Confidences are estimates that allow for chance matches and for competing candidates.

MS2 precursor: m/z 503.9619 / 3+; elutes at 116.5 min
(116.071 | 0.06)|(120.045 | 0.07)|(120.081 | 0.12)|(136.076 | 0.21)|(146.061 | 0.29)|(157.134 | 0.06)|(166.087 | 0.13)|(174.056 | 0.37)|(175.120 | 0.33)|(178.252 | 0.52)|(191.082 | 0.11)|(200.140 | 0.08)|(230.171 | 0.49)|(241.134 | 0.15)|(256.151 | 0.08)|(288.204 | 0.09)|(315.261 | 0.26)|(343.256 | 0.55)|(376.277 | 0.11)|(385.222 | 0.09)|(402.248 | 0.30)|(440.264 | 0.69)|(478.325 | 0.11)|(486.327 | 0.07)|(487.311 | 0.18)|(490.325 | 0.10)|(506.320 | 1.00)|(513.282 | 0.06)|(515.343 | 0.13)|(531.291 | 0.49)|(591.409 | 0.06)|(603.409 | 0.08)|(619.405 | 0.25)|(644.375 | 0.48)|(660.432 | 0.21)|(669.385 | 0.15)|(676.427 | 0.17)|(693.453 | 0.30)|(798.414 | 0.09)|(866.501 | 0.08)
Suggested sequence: (+229.16)-IYLGW(+3.99)LENIR
Posterior probability: 0.90
Theoretical neutral mass: 1508.8554 Da
Precursor mass error: +5.6 ppm
Matched intensity: 55%
Cleavages seen: 9 of 9
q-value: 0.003
Protein's organism: Desulfitobacterium hafniense
Residues the ladder does not order: none
Annotated peaks:
175.120 → y1
288.204 → y2
402.248 → y3
531.291 → y4
644.375 → y5
343.256 → b1
506.320 → b2
619.405 → b3
676.427 → b4
866.501 → b5
385.222 → y3-NH3
513.282 → y4-H2O
315.261 → a1
478.325 → a2
591.409 → a3
136.076 → imm(Y)
230.171 → intact tag

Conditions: Organism(s): Desulfitobacterium hafniense DCB-2. Sample conditions: strain: DCB-2; material: cells; extract: OFF-Gel peptide fraction; fraction: 07. Protease for the digest: trypsin. Precursors were fragmented using HCD; instrument: Orbitrap Fusion Lumos.